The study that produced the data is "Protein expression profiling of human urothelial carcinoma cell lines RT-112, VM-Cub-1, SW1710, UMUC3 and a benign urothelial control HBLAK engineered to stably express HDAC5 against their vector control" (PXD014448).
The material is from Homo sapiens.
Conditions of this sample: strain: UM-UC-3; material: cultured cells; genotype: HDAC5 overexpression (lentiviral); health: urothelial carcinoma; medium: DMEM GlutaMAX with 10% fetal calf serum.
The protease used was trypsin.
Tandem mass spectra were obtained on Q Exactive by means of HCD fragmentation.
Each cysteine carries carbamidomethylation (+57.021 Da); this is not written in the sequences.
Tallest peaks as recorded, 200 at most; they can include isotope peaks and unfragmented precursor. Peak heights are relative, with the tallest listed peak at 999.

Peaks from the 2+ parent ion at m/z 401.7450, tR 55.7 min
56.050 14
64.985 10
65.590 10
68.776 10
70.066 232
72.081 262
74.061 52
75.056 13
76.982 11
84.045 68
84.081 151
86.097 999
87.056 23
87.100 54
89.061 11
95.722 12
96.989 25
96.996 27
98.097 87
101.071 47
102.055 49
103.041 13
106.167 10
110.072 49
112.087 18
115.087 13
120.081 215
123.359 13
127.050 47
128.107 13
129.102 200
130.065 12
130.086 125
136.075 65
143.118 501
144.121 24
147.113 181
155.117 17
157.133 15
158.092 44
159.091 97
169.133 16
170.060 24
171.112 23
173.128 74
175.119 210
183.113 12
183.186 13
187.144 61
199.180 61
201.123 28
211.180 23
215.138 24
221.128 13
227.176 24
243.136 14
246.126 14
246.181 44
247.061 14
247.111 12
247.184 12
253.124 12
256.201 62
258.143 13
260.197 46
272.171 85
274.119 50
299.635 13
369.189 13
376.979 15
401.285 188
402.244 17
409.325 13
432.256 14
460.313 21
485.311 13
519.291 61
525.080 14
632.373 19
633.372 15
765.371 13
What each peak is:
ion	m/z
y1 +K	147.113
y2 +V	246.181
y3 +W	432.256
y4 +S	519.291
y5 +L	632.373
b2 +AV	171.112
y1-H2O	129.102
y1-NH3	130.086
a2	143.118
a3	256.201
int LS-CO	173.128
int LS-H2O	183.113
int LS	201.123
int SW	274.119
V immonium	72.081
K-NH3 immonium	84.081
L/I immonium	86.097
W immonium	159.091
L/I immonium M+1	87.100
a2 M+1	144.121
y2 M+1	247.184
y5 M+1	633.372
Top hit: AVLSWVK 95%
Modifications: none
Calculated monoisotopic mass: 801.4749 Da
Intensity explained: 57%
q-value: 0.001
From protein: Kelch-like protein 17 (KLHL17, Q6TDP4)
Measured neutral mass: 801.475 Da
Stretches of unproven order: A1-V2